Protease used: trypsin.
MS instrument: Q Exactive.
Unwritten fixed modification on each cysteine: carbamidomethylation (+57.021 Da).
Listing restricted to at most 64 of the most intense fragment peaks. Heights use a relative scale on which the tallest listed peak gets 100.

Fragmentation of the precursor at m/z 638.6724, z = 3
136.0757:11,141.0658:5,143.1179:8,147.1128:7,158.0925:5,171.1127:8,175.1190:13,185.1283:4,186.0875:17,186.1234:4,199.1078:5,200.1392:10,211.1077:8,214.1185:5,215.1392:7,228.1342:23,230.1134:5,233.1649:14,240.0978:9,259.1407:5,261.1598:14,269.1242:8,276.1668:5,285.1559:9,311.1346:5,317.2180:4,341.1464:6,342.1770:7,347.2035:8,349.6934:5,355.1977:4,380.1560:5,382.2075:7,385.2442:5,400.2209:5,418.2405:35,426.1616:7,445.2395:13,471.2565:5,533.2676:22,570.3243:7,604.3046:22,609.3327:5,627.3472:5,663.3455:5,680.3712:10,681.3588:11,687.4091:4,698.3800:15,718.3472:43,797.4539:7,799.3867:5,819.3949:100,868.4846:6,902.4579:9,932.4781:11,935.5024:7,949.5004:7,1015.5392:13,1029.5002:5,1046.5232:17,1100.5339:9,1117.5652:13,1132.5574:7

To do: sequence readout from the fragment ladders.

Precursor record: m/z 638.6724 | charge 3+ | neutral mass 1912.995 Da.

We read the y series from the C-terminus, starting from water plus a proton (19.018):
y1 175.1190: +156.1012 = R
y2 276.1668: +101.0478 = T
y3 347.2035: +71.0367 = A
y4 418.2405: +71.0370 = A
y5 533.2676: +115.0271 = D
y6 604.3046: +71.0370 = A
y7 718.3472: +114.0426 = N
y8 819.3949: +101.0477 = T
y9 932.4781: +113.0832 = L/I
y10 1046.5232: +114.0451 = N
y11 1117.5652: +71.0420 = A
Last y ion to MH+: 796.44 = an unassigned stretch

For the b series, read from the N-terminus and start from a proton (1.007):
b2 228.1342: +227.1269 = perhaps A + R, or L/I + N, or Q + V (order unknown)
b3 342.1770: +114.0428 = N
b(n) 627.3472: +285.1702 = an unassigned stretch
b(n) 698.3800: +71.0328 = A
b(n) 797.4539: +99.0739 = V
b(n) 868.4846: +71.0307 = A

Partial sequence: {227.1269}N{285.1702}AVANLTNADAATR. Mass does not tell L from I, so L stands for either.

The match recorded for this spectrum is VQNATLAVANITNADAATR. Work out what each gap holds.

- VQ: calculated 227.127, observed 227.1269
- ATL: calculated 285.169, observed 285.1702
Its calculated mass is 1912.997 Da, and the precursor gives 1912.995.

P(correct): 99%
Peak labels:
175.1190  y1
276.1668  y2
347.2035  y3
418.2405  y4
533.2676  y5
604.3046  y6
718.3472  y7
819.3949  y8
932.4781  y9
1046.5232  y10
1117.5652  y11
228.1342  b2
342.1770  b3
627.3472  b6
698.3800  b7
797.4539  b8
868.4846  b9
158.0925  y1-NH3
259.1407  y2-NH3
1029.5002  y10-NH3
1100.5339  y11-NH3
211.1077  b2-NH3
609.3327  b6-H2O
680.3712  b7-H2O
681.3588  b7-NH3
200.1392  a2
143.1179  AV-CO internal
171.1127  AV internal
185.1283  LA internal
186.0875  NA internal
215.1392  TL internal
285.1559  VAN internal
385.2442  TLAV internal
400.2209  NATL internal